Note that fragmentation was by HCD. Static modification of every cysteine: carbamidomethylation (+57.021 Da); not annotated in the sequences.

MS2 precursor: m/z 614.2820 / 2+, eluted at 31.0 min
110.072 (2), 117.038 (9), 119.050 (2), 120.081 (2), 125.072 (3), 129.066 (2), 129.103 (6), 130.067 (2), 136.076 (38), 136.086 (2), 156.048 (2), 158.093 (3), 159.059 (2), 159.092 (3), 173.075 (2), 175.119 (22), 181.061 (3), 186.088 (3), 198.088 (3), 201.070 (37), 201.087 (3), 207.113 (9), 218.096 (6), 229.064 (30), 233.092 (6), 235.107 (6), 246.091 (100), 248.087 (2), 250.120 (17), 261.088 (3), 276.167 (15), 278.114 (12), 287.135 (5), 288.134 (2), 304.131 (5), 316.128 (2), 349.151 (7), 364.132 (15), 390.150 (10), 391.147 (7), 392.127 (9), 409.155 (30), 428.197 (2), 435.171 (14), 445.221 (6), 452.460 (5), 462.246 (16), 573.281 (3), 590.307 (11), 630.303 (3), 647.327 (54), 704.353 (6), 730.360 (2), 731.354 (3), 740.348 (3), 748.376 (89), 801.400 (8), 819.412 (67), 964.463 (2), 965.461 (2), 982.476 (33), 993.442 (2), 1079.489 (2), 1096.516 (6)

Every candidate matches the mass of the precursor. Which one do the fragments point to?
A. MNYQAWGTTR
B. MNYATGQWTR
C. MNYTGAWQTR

Option B. Matched b and y fragment ions: 7 for A, 11 for B and 8 for C.

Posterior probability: 0.99
Ion assignments:
- y(1), 175.12
- y(2), 276.17
- y(3), 462.25
- y(4), 590.31
- y(5), 647.33
- y(6), 748.38
- y(7), 819.41
- y(8), 982.48
- y(9), 1096.52
- b(2), 246.09
- b(3), 409.16
- y(1)-NH3, 158.09
- y(3)-NH3, 445.22
- y(4)-NH3, 573.28
- y(5)-NH3, 630.30
- y(6)-H2O, 730.36
- y(6)-NH3, 731.35
- y(7)-H2O, 801.40
- y(8)-H2O, 964.46
- y(9)-NH3, 1079.49
- b(2)-NH3, 229.06
- b(3)-H2O, 391.15
- b(3)-NH3, 392.13
- a(2), 218.10
- int GQ, 186.09
- int YA-CO, 207.11
- int YA, 235.11
- int NY-CO, 250.12
- int NY, 278.11
- int TGQ, 287.14
- int WT, 288.13
- int NYA, 349.15
- imm. Y, 136.08
- imm. W, 159.09
- y(8)-H2O isotope, 965.46